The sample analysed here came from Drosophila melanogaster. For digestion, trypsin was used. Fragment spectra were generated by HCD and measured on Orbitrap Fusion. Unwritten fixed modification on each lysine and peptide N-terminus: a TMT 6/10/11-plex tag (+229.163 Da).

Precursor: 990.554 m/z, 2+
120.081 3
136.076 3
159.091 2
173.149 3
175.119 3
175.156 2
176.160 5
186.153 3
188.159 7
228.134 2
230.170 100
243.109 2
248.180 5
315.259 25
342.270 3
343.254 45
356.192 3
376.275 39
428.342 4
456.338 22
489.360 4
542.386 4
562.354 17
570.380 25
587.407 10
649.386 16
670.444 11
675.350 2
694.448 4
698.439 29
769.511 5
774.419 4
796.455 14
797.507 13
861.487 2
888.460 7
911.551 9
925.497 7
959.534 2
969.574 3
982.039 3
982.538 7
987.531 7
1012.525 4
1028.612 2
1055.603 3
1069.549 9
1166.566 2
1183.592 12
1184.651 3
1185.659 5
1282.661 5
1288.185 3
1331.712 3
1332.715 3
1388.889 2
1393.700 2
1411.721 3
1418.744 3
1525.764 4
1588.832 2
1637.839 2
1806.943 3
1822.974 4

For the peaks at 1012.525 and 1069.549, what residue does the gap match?
The gap is 57.024, which matches glycine (G), residue mass 57.021.

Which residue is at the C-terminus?
The residue is lysine (K).

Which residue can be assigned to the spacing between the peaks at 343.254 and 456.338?
That is a gap of 113.084, so it matches leucine or isoleucine (L/I) (residue mass 113.084).

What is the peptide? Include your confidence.
LLNQVNGSEFSWK (prob. 99%)

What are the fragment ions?
F immonium	120.081
W immonium	159.091
int LN	228.134
intact tag	230.170
int NQ	243.109
a1	315.259
b1	343.254
int LNQ	356.192
y1	376.275
a2	428.342
b2	456.338
a3	542.386
y2	562.354
b3	570.380
y3	649.386
a4	670.444
b4	698.439
a5	769.511
y4	796.455
b5	797.507
b6	911.551
y5	925.497
precursor-NH3++	982.039
y6	1012.525
b8	1055.603
y7	1069.549
y8-NH3	1166.566
y8	1183.592
b9	1184.651
y9	1282.661
b10	1331.712
b10 isotope	1332.715
y10-NH3	1393.700
b11	1418.744
y12	1637.839

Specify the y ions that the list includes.
y1, y2, y3, y4, y5, y6, y7, y8, y9 and y12.

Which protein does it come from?
Exportin-1 (emb, Q9TVM2), residues 472 to 484.